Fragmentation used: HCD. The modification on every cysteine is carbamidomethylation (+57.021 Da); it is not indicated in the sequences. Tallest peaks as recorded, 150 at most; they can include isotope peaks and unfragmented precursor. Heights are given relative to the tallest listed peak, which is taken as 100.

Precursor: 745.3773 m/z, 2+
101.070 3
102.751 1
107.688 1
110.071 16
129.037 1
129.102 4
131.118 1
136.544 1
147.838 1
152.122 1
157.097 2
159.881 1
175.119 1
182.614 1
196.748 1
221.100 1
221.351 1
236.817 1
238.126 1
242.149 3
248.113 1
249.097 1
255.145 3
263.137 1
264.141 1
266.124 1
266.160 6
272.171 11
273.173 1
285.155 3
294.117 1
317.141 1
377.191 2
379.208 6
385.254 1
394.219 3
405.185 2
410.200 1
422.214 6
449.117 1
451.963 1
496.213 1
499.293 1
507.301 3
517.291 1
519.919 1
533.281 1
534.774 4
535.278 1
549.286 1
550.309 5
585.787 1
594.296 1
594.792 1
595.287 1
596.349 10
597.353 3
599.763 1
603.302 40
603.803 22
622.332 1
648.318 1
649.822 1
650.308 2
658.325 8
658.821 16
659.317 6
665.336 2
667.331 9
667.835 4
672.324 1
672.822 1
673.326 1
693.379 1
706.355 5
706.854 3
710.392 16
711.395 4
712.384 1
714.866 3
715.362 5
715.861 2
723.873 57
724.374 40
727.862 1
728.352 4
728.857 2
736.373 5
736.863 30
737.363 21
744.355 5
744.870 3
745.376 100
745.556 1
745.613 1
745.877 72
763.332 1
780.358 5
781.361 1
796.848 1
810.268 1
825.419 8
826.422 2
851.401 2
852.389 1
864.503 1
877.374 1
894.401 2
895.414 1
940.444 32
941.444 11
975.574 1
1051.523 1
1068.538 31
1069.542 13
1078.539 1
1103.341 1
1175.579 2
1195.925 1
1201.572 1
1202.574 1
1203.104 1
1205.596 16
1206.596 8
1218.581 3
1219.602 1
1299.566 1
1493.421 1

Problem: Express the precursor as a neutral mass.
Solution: 1488.740 Da, which is the difference m/z − 1.00728 multiplied by 2.

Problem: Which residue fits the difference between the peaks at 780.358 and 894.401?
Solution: Gap 114.043: asparagine (N), residue mass 114.043.

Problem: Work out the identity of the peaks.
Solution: p^2 = 745.376; p^2+i = 745.877; y10^2 = 603.302; y8 = 940.444; y9 = 1068.538; p-NH3^2 = 736.863; y10^2+i = 603.803; p-NH3^2+i = 737.363; imm(H) = 110.071; y6 = 710.392; y11-NH3^2 = 658.821; y10 = 1205.596; y9+i = 1069.542; y8+i = 941.444; y2 = 272.171; y5 = 596.349; y11^2 = 667.331; y10+i = 1206.596; y7 = 825.419; b11^2 = 658.325; int. HK = 266.160; b3 = 422.214; y11-NH3^2+i = 659.317; b4 = 550.309; b6 = 780.358; p-H2O^2 = 736.373; y11^2+i = 667.835; y6+i = 711.395; y9^2 = 534.774; a1 = 129.102; y2-NH3 = 255.145; imm(Q) = 101.070; b2 = 285.155; a3 = 394.219; b10 = 1218.581; y5+i = 597.353; b7 = 894.401; y7+i = 826.422; b5 = 665.336; b3-NH3 = 405.185; b1 = 157.097; y3 = 385.254; int. QH = 266.124; y9^2+i = 535.278; y10-H2O^2 = 594.296; b4-NH3 = 533.281; b6+i = 781.361; b6-NH3 = 763.332; int. HKDD = 496.213; y2+i = 273.173; y4 = 499.293; y1 = 175.119; b7-NH3 = 877.374

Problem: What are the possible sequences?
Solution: (carb)-LQHKDDNPNLPR
Probability: 99%